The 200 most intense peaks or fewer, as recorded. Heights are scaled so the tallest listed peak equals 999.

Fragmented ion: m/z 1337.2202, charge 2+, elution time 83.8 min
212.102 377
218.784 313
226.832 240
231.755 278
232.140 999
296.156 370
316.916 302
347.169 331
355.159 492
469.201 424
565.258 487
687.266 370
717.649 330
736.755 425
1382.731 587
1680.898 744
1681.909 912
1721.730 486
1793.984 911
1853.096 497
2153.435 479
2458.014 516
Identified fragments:
m/z 212.102: b2
m/z 232.140: y2
m/z 347.169: y3
m/z 355.159: PEQ internal
m/z 469.201: b4
m/z 565.258: b5-NH3
m/z 1382.731: y14
m/z 1680.898: y17
m/z 1681.909: y17 isotope
m/z 1793.984: y18
Candidate: NPEQLQAVIGQLGPNQILSAGVVDGR
How sure: probable, 90%
Modifications: none
Molecular formula: C115H193N35O38
Calculated mass: 2672.4246 Da
Mass error: +0.5 ppm
Matched intensity: 58%
Protein match: 5-methyltetrahydropteroyltriglutamate--homocysteine S-methyltransferase (MMYC01_210175, A0A175VRB1)
Protein positions: 274-299
Taxon: Madurella mycetomatis
Precursor neutral mass: 2672.426 Da
Stretches of unproven order: N1-P2, E3-Q4, L5-V8, G10-L12, G13-V23, G25-R26

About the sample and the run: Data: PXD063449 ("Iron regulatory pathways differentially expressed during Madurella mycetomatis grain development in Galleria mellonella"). The biological material was derived from Madurella mycetomatis. Sample conditions: strain: MM55; material: mycelia; treatment: iron limitation; time: 7 days; medium: iron-deplete yeast nitrogen base with glucose and glutamine, pH 6.5; extract: SDS lysate, FASP tryptic digest. Proteins were digested with trypsin. Fragmentation by HCD; spectra measured on Q Exactive.